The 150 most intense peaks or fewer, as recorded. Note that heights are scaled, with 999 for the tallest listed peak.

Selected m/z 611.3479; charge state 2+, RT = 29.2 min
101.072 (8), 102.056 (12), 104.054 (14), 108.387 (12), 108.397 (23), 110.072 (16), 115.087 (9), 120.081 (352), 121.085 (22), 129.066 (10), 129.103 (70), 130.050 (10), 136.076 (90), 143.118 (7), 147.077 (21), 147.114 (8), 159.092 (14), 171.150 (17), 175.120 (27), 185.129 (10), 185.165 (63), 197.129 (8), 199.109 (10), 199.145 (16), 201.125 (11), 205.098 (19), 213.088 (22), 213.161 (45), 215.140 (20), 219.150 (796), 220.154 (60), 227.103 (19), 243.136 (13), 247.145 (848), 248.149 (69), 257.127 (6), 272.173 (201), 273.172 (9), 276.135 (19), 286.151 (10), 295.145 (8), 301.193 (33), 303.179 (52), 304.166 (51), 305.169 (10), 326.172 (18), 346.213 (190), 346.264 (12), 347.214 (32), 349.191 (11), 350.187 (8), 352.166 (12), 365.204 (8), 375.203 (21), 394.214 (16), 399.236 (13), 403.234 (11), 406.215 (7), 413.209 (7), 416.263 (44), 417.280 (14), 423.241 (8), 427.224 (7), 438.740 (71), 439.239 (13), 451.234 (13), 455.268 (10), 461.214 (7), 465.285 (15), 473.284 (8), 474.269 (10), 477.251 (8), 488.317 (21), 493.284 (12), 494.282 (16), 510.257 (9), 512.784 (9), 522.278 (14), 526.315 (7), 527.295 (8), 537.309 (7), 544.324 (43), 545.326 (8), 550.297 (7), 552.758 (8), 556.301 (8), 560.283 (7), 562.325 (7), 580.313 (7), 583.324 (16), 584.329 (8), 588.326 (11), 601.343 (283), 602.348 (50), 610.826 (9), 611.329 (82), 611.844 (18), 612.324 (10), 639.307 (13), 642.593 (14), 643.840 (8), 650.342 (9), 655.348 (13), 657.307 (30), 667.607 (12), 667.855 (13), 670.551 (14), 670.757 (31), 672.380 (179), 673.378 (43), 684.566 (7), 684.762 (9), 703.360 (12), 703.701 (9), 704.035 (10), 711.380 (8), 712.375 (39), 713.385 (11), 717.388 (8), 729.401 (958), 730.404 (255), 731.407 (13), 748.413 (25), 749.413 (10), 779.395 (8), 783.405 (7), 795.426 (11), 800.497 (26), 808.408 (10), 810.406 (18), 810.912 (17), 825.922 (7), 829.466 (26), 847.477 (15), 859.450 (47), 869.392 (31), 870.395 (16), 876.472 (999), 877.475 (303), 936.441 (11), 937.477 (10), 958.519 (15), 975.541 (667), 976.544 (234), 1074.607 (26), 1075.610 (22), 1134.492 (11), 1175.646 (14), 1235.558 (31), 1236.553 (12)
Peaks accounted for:
| m/z | ion |
|---|---|
| 147.077 | y1 |
| 303.179 | y2 |
| 416.263 | y3 |
| 544.324 | y4 |
| 601.343 | y5 |
| 672.380 | y6 |
| 729.401 | y7 |
| 365.204 | y7^2+ |
| 876.472 | y8 |
| 438.740 | y8^2+ |
| 975.541 | y9 |
| 1074.607 | y10 |
| 247.145 | b2 |
| 346.213 | b3 |
| 493.284 | b4 |
| 129.066 | y1-18 |
| 130.050 | y1-17 |
| 286.151 | y2-17 |
| 399.236 | y3-17 |
| 526.315 | y4-18 |
| 527.295 | y4-17 |
| 655.348 | y6-17 |
| 712.375 | y7-17 |
| 859.450 | y8-17 |
| 958.519 | y9-17 |
| 219.150 | a2 |
| 465.285 | a4 |
| 171.150 | int VV-28 |
| 199.145 | int VV |
| 205.098 | int FG |
| 257.127 | int AGQ |
| 276.135 | int FGA |
| 304.166 | int VFG |
| 375.203 | int VFGA |
| 403.234 | int VVFG |
| 101.072 | Imm-Q |
| 120.081 | Imm-F |
| 121.085 | Imm-F 13C |
| 220.154 | a2 13C |
| 248.149 | b2 13C |
| 305.169 | int VFG 13C |
| 347.214 | b3 13C |
| 439.239 | y8^2+ 13C |
| 545.326 | y4 13C |
| 602.348 | y5 13C |
| 673.378 | y6 13C |
| 730.404 | y7 13C |
| 731.407 | y7 13C2 |
| 877.475 | y8 13C |
| 976.544 | y9 13C |
| 1075.610 | y10 13C |
Peptide matches:
* FVVFGAGQIRQ, probability 0.99
Modified residues: none; Monoisotopic mass: 1220.6666 Da; Mass error: +12.0 ppm; Bond coverage: 10 of 10; Taxon: Nitratidesulfovibrio vulgaris

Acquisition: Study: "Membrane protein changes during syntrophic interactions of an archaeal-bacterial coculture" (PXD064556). Species listed for the study: Nitratidesulfovibrio vulgaris str. Hildenborough and Methanococcus maripaludis S2. Sample conditions: material: whole cells; medium: CCMA medium, anaerobic, 37 °C; time: stationary phase. Digestion: trypsin. MS instrument: Orbitrap Exploris 480 | fragmentation: HCD.